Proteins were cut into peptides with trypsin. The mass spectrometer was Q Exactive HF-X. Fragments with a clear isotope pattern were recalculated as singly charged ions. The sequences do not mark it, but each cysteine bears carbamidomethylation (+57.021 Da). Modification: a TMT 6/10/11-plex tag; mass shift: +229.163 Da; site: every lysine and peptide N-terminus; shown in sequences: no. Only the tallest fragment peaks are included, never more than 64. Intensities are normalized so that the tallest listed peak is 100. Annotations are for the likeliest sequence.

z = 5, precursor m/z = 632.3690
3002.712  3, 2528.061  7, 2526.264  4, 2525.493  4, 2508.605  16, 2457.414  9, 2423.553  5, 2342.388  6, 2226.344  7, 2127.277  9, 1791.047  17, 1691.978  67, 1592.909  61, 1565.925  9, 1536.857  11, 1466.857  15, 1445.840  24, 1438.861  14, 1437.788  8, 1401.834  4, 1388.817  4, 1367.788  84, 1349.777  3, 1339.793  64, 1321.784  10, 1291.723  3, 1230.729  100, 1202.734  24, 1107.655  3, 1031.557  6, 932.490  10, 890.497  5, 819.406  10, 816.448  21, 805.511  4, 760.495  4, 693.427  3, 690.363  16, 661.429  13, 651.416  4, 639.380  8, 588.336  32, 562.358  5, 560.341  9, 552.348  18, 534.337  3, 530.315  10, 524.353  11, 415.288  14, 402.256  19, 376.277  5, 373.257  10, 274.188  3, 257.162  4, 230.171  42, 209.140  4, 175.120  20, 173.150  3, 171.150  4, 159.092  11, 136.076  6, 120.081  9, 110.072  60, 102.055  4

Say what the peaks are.
y1 at 175.120; y2 at 274.188; y3 at 373.257; y6 at 690.363; y7 at 819.406; y8 at 932.490; y9 at 1031.557; y10 at 1388.817; y11 at 1445.840; y12 at 1592.909; y13 at 1691.978; y14 at 1791.047; y17 at 2342.388; y18 at 2457.414; b2 at 402.256; b3 at 588.336; b5 at 816.448; b7 at 1230.729; b8 at 1367.788; b9 at 1466.857; b10 at 1565.925; b13 at 2127.277; b14 at 2226.344; b17 at 2525.493; y2-NH3 at 257.162; b8-H2O at 1349.777; a3 at 560.341; a7 at 1202.734; a8 at 1339.793; a9 at 1438.861; int. GK at 415.288; int. DGK at 530.315; int. GKH at 552.348; int. FGK at 562.358; int. GKHV at 651.416; int. VFGK at 661.429; imm E at 102.055; imm H at 110.072; imm F at 120.081; imm W at 159.092; intact tag at 230.171

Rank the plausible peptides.
TAWLDGKHVVFGKVLEGMEVVR (confident)